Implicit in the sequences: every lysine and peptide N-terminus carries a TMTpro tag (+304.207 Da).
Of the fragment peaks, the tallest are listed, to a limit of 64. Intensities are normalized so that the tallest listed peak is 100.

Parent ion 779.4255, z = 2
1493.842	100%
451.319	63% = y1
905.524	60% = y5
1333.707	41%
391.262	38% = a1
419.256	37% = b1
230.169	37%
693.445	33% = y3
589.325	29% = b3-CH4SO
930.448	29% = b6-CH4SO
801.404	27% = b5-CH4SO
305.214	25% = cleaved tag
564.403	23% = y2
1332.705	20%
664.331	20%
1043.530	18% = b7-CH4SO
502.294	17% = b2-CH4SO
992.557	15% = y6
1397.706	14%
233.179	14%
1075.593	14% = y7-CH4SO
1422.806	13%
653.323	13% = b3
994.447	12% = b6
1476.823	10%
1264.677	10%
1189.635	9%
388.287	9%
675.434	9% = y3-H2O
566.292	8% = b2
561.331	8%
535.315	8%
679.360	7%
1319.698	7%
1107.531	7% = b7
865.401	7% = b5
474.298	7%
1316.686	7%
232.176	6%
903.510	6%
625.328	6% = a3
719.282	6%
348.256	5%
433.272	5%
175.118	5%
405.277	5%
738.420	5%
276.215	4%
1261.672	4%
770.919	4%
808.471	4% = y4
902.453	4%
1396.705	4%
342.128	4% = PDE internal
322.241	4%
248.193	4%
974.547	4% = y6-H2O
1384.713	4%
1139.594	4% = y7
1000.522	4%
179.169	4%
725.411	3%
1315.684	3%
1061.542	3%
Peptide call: NM(+15.99)SPDEIK (prob. 99%)
Modifications: oxidation on M2; Calculated mass: 1556.8365 Da; Precursor error: -0.1 ppm; Share of listed intensity explained: 54%; From protein: SAP30-binding protein (Sap30bp, Q02614); Residues: 111-118; Organism: Mus musculus; Order not fixed by the main ion series: none

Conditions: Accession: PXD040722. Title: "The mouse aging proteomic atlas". The sample analysed here came from Mus musculus. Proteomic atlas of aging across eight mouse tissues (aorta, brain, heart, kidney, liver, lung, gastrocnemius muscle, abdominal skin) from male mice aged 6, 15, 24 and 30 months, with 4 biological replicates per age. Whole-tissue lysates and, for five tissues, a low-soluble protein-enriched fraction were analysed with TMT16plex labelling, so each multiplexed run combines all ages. Experimental condition: strain: C57BL/6J; genotype: wild type; mixed in run: ages 6, 15, 24 and 30 months. Digested with trypsin. Instrument for these spectra: Orbitrap Fusion Lumos.